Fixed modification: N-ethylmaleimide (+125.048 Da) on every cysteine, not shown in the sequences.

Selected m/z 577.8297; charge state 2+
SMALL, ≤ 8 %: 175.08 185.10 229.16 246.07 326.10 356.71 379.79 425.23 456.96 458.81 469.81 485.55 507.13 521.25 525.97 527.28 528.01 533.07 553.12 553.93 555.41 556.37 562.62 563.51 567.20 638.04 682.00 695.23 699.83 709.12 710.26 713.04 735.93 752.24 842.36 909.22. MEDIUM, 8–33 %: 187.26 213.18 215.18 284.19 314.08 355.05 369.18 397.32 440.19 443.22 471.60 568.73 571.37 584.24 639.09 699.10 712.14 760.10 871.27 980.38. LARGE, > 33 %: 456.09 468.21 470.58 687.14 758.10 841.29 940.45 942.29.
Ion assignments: 456.09 y4, 841.29 y7, 470.58 y8²⁺, 940.45 y8, 712.14 y6, 699.10 b6, 568.73 precursor-H2O²⁺, 584.24 y5, 314.08 b3, 215.18 b2, 980.38 b9, 571.37 b5, 443.22 b4, 553.12 b5-H2O, 356.71 y6²⁺, 909.22 b8, 527.28 y9²⁺, 175.08 y1, 713.04 y6+i, 567.20 y5-NH3, 425.23 b4-H2O, 842.36 y7+i, 695.23 y6-NH3, 246.07 y2, 456.96 y4+i, 553.93 b5-H2O+i
Sequences that fit:
1. TLVEQQPLAR - firm, 99%
PTMs: none | Monoisotopic mass: 1153.6455 Da | Error: -0.6 ppm | Intensity explained: 47% | Backbone bonds with an ion: 8 of 9 | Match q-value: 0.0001

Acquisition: Proteins were proteolysed with trypsin. MS/MS on Orbitrap Fusion Lumos, fragmentation by CID. Fragments were measured at unit resolution, so match them within 0.5 m/z.